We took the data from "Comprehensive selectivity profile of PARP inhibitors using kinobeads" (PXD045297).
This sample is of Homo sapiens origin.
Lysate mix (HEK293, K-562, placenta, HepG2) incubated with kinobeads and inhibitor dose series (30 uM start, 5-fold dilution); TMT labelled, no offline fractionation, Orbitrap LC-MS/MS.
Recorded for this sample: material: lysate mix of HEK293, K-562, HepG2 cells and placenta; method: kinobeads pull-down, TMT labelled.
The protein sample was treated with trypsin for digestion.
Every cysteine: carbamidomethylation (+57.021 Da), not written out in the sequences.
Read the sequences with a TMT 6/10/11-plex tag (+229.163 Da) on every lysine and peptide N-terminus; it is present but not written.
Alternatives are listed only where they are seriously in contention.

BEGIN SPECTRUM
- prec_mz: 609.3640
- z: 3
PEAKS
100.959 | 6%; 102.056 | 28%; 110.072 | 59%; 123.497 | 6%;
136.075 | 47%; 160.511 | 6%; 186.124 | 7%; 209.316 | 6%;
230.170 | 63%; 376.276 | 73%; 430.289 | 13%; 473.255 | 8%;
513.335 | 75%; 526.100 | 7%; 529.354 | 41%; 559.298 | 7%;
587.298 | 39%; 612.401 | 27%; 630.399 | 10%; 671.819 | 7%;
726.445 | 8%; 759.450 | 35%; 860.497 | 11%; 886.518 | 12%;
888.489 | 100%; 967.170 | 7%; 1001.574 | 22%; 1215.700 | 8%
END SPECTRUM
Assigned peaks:
376.276,y(1)
513.335,y(2)
612.401,y(3)
726.445,y(4)
430.289,b(2)
529.354,b(3)
630.399,b(4)
759.450,b(5)
888.489,b(6)
1001.574,b(7)
860.497,a(6)
102.056,imm. E
110.072,imm. H
230.170,intact tag
Leading candidate: SLVTEEIVNVHK
Match confidence: 0.99
Lower-ranked matches: none
PTMs: only the fixed ones; Chemical formula: C76[13C]8H142N18[15N]2O24; Theoretical neutral mass: 1825.0715 Da; Mass error: -0.7 ppm; Backbone bonds with an ion: 10 of 11; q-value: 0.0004; Protein: Tyrosine-protein kinase Fer (FER, P16591); Residues: 234-245; Taxon: Homo sapiens; Observed mass: 1825.070 Da; Termini: one end was not made by the enzyme